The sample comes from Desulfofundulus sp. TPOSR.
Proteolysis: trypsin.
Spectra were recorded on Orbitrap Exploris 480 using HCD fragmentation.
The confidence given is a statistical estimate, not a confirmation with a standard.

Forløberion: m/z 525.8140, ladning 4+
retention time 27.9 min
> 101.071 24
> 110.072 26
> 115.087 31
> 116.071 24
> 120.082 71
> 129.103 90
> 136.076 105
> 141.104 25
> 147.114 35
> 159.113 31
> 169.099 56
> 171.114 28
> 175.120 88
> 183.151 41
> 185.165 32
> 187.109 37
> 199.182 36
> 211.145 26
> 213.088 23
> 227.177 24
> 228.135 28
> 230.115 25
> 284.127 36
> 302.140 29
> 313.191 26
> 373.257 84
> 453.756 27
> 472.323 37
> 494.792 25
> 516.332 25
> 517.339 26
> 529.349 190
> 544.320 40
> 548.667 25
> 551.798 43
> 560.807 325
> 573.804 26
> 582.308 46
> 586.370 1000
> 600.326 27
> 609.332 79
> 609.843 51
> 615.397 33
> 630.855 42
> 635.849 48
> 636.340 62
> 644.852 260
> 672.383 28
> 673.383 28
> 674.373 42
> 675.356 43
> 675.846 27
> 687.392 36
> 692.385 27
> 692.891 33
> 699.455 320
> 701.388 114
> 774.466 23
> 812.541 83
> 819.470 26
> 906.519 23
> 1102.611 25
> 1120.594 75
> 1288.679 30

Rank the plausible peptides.
KKVQTAYSVDPALIGGVVVR
ID confidence: very high, 99%
Close rivals: none close

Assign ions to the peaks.
| m/z | ion |
|---|---|
| 101.071 | immonium Q |
| 129.103 | b2 2+ |
| 136.076 | immonium Y |
| 141.104 | internal PA-CO |
| 159.113 | internal SV-CO |
| 169.099 | internal PA |
| 171.114 | internal IG |
| 175.120 | y1 |
| 187.109 | internal SV |
| 199.182 | internal LI-CO |
| 213.088 | internal DP |
| 227.177 | internal LI |
| 228.135 | internal VQ |
| 230.115 | internal QT |
| 284.127 | internal DPA |
| 313.191 | internal GGVV |
| 373.257 | y3 |
| 453.756 | b8 2+ |
| 472.323 | y4 |
| 529.349 | y5 |
| 551.798 | b10-H2O 2+ |
| 560.807 | b10 2+ |
| 586.370 | y6 |
| 600.326 | b11-H2O 2+ |
| 609.332 | b11 2+ |
| 635.849 | b12-H2O 2+ |
| 636.340 | b12-NH3 2+ |
| 644.852 | b12 2+ |
| 692.385 | b13-H2O 2+ |
| 692.891 | b13-H2O 2+ isotope |
| 699.455 | y7 |
| 701.388 | b13 2+ |
| 812.541 | y8 |
| 819.470 | b7 |
| 906.519 | b8 |
| 1102.611 | b10-H2O |
| 1120.594 | b10 |
| 1288.679 | b12 |